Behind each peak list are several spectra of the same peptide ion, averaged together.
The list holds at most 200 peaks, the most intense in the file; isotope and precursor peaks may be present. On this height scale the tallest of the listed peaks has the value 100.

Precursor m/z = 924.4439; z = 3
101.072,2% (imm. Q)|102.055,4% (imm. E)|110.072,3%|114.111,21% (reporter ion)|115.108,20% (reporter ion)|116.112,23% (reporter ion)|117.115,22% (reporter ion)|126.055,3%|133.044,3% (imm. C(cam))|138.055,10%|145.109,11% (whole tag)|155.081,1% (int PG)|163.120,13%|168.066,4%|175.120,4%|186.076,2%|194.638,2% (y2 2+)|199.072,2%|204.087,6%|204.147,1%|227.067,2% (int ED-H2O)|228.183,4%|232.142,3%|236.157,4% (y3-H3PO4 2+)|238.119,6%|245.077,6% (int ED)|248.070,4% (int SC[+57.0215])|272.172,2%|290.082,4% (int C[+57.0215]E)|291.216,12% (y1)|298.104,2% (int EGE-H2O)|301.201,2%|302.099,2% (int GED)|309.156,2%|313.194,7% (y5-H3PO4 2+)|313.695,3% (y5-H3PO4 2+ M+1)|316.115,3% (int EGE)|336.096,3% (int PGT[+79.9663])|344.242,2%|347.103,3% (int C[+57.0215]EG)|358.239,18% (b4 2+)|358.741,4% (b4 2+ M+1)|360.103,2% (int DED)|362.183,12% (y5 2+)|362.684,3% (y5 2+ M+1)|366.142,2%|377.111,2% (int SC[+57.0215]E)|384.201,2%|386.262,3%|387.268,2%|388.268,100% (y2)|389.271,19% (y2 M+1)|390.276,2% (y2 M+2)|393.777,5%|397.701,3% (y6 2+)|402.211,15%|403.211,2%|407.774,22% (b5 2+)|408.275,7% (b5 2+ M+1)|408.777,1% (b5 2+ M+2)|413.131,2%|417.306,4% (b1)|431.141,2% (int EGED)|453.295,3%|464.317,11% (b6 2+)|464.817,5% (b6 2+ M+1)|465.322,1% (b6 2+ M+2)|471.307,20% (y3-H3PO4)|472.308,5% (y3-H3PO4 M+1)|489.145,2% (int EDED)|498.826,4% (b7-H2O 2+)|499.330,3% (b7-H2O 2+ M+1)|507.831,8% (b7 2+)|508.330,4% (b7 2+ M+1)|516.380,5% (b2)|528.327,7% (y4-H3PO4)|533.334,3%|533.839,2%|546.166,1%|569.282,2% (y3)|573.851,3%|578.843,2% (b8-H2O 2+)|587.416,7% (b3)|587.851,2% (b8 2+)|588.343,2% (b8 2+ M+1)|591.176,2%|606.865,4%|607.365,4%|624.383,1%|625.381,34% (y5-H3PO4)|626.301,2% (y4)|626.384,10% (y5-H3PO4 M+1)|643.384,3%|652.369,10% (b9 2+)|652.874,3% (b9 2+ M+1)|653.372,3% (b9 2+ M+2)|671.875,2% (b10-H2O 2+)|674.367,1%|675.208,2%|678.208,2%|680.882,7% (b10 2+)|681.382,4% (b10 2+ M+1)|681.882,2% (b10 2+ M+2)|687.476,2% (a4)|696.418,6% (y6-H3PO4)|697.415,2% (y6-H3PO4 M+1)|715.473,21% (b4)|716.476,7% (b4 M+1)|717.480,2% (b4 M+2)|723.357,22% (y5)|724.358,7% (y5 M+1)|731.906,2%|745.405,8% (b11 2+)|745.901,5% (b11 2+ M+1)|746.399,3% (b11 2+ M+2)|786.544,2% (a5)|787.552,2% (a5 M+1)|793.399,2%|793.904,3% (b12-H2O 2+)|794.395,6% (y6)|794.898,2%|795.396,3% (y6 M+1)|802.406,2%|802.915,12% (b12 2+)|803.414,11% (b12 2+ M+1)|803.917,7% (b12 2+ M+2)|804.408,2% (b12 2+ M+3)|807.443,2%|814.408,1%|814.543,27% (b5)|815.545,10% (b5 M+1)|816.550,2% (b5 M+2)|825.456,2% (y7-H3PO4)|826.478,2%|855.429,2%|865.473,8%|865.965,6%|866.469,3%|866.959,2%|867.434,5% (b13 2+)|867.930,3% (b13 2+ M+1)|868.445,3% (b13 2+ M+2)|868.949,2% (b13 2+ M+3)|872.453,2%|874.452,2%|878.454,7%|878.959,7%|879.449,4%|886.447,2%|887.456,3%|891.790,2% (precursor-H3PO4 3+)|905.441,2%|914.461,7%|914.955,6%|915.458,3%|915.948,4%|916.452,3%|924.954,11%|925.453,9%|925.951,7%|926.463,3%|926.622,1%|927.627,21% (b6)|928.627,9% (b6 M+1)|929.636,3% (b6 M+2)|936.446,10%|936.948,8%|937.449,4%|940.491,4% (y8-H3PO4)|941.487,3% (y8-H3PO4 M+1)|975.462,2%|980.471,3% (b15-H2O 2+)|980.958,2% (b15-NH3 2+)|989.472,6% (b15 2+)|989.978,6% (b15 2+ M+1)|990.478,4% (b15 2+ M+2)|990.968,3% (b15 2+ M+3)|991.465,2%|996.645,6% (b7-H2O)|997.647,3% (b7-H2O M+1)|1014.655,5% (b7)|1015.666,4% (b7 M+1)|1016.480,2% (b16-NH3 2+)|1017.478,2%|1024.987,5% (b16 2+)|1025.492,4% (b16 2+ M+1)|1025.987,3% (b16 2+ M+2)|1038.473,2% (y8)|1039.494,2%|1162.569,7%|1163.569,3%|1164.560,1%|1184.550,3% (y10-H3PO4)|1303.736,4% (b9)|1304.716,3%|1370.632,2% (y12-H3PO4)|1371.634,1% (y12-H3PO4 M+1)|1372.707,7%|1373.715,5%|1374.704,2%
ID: [+144.1021]-K[+144.1021]VAQVLSC[+57.0215]EGEDEDEAPGT[+79.9663]PK[+144.1021]
Conf.: confident
Other contenders: none
Elemental formula: C105[13C]9H188N28[15N]3O44PS
Monoisotopic mass: 2770.3098 Da
From protein: DNA ligase 1 (Lig1, P37913)
Organism: Mus musculus
Residues the ladder does not order: D14-E15

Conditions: The sample analysed here came from Mus musculus. Fragmentation mode: HCD.